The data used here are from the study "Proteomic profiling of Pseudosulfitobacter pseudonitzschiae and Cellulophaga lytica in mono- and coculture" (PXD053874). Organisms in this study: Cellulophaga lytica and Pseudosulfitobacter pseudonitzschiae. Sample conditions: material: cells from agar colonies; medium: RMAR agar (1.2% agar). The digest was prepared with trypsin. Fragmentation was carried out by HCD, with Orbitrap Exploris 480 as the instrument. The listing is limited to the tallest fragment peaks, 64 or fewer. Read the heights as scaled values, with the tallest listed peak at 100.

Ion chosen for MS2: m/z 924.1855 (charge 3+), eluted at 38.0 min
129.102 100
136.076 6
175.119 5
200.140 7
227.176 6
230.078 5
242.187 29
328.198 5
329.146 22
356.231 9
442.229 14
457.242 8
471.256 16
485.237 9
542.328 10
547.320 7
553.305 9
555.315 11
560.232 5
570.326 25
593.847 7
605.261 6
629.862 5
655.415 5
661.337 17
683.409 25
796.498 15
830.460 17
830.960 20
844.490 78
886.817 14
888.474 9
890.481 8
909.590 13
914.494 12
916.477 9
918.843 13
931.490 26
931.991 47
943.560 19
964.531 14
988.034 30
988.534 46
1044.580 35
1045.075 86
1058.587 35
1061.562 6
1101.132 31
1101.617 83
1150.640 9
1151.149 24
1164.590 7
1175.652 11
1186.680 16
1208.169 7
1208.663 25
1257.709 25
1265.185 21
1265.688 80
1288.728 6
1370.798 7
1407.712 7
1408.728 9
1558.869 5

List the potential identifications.
- LKNDVILISDTGMIAKDVPSITTGLR: 0.99

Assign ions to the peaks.
175.119 -> y1, 200.140 -> internal AK, 227.176 -> internal IL, 230.078 -> internal ND, 242.187 -> b2, 328.198 -> y3-NH3, 329.146 -> internal NDV, 356.231 -> b3, 442.229 -> internal NDVI, 457.242 -> internal KNDV, 471.256 -> b4, 542.328 -> a5, 547.320 -> y5, 553.305 -> b5-NH3, 570.326 -> b5, 593.847 -> y11++, 655.415 -> a6, 683.409 -> b6, 796.498 -> b7, 830.460 -> y16++, 830.960 -> y16++ isotope, 844.490 -> y8, 909.590 -> b8, 914.494 -> b17++, 931.490 -> y18++, 931.991 -> y18++ isotope, 943.560 -> y9, 988.034 -> y19++, 988.534 -> y19++ isotope, 1044.580 -> y20++, 1058.587 -> y10, 1150.640 -> y22++, 1186.680 -> y11, 1208.169 -> y23++, 1257.709 -> y12, 1265.185 -> y24++, 1370.798 -> y13, 1558.869 -> y15

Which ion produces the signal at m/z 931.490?
You are looking at y18++ at m/z 931.490, which corresponds to the last 18 residues (SDTGMIAKDVPSITTGLR), charge 2+.

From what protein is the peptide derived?
Beta-Ala-His dipeptidase (Celly_1612, F0RA92, Cellulophaga lytica), residues 176 to 201.

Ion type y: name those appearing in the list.
y1, y5, y8, y9, y10, y11, y12, y13, y15, y16, y18, y19, y20, y22, y23 and y24.